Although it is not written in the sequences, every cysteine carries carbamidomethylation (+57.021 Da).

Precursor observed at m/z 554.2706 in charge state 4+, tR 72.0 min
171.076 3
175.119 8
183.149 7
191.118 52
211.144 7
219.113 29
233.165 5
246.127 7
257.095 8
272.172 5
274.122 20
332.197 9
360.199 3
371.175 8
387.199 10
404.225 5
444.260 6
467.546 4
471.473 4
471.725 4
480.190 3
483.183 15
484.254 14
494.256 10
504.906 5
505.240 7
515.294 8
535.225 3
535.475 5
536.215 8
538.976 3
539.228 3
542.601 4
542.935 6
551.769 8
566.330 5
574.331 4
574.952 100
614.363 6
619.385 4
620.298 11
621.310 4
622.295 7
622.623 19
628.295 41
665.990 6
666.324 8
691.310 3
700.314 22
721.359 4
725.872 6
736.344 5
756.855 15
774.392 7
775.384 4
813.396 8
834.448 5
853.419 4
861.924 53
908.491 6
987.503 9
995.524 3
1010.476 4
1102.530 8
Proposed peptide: AFLCPLICHN(deam)GGVCVKPDR
Assignment confidence: 99%
Modified residues: deamidation on N10
Monoisotopic mass: 2213.0544 Da
Matched intensity: 75%
Bonds covered: 14 of 18
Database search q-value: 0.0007
Observed mass: 2213.053 Da
Order not shown by the fragments: A1-F2, G11-V13, P17-D18
Peaks accounted for:
171.076 3 none
175.119 8 y1
183.149 7 internal PL-CO
191.118 52 a2
211.144 7 internal PL
219.113 29 b2
233.165 5 none
246.127 7 internal LC-CO
257.095 8 none
272.172 5 none
274.122 20 internal LC
332.197 9 b3
360.199 3 none
371.175 8 internal LCP
387.199 10 y3
404.225 5 none
444.260 6 none
467.546 4 none
471.473 4 y16^4
471.725 4 y16^4 isotope
480.190 3 none
483.183 15 none
484.254 14 none
494.256 10 y9^2
504.906 5 y13^3
505.240 7 y13^3 isotope
515.294 8 y4
535.225 3 none
535.475 5 none
536.215 8 none
538.976 3 none
539.228 3 none
542.601 4 y14^3
542.935 6 y14^3 isotope
551.769 8 y10^2
566.330 5 none
574.331 4 none
574.952 100 y15^3
614.363 6 y5
619.385 4 none
620.298 11 y11^2
621.310 4 none
622.295 7 none
622.623 19 none
628.295 41 y16^3
665.990 6 y17^3
666.324 8 y17^3 isotope
691.310 3 y12-H2O^2
700.314 22 y12^2
721.359 4 none
725.872 6 none
736.344 5 internal PLICHN(deam)
756.855 15 y13^2
774.392 7 y6
775.384 4 none
813.396 8 y14^2
834.448 5 none
853.419 4 none
861.924 53 y15^2
908.491 6 none
987.503 9 y9
995.524 3 none
1010.476 4 none
1102.530 8 y10

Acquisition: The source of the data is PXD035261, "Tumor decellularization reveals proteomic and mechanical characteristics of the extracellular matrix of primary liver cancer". The sample was taken from Homo sapiens. The study characterizes the extracellular matrix of primary liver cancers (hepatocellular carcinoma and cholangiocarcinoma) by decellularizing tumor and adjacent liver tissue and profiling the matrix proteome, alongside mechanical testing. Tumor and adjacent non-tumor matrix scaffolds from patients were analyzed by label-free proteomics, some with repeat injections. Peptides were generated by digestion with trypsin. Data were collected with HCD fragmentation on Orbitrap Fusion Lumos.